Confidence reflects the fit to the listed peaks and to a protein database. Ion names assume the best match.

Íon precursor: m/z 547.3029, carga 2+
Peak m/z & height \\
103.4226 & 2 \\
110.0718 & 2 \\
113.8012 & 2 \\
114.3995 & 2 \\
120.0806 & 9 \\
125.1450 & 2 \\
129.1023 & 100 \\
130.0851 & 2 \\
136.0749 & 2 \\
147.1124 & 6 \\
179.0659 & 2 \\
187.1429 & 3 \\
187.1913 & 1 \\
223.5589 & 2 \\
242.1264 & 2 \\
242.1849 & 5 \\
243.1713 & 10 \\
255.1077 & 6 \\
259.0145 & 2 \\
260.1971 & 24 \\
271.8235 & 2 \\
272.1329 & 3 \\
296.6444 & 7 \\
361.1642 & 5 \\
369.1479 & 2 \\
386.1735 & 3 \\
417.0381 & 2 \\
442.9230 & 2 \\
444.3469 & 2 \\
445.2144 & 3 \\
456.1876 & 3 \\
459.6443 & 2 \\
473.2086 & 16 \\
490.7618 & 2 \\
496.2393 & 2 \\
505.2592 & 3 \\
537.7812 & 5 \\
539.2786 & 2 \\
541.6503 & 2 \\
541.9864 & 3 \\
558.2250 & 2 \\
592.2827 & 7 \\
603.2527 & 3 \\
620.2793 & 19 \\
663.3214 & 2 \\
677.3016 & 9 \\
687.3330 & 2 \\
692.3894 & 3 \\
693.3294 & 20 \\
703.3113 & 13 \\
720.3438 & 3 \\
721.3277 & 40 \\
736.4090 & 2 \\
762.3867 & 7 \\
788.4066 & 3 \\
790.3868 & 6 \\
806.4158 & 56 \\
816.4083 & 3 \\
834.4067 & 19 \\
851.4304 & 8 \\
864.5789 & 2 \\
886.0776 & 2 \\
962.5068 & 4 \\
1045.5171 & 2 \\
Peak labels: F immonium at 120.08, y2-H2O at 242.18, y2-NH3 at 243.17, b2-NH3 at 255.11, y2 at 260.20, b2 at 272.13, b6²⁺ at 361.16, b3-NH3 at 369.15, b3 at 386.17, a4 at 445.21, b4-NH3 at 456.19, b4 at 473.21, a5 at 592.28, b5-NH3 at 603.25, b5 at 620.28, a6 at 693.33, b6-H2O at 703.31, b6 at 721.33, a7 at 806.42, b7-H2O at 816.41, b7 at 834.41, b8 at 962.51
Best candidate: DRNSFTLKL
Conf.: near certain
Next best: none in contention
Formula: C48H80N14O15
Calculated mass: 1092.5928 Da
Share of listed intensity explained: 56%
Bonds covered: 7 of 8
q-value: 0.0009
Taxon: Homo sapiens

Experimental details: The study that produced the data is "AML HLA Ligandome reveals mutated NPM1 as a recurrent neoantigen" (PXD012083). The sample was sourced from Homo sapiens. Conditions of this sample: material: peripheral blood mononuclear cells; clinical group: acute myeloid leukemia; extract: HLA-bound peptides (immunoprecipitation). Keep in mind that nobody digested this sample with a protease before measuring it. The fragmentation method was HCD.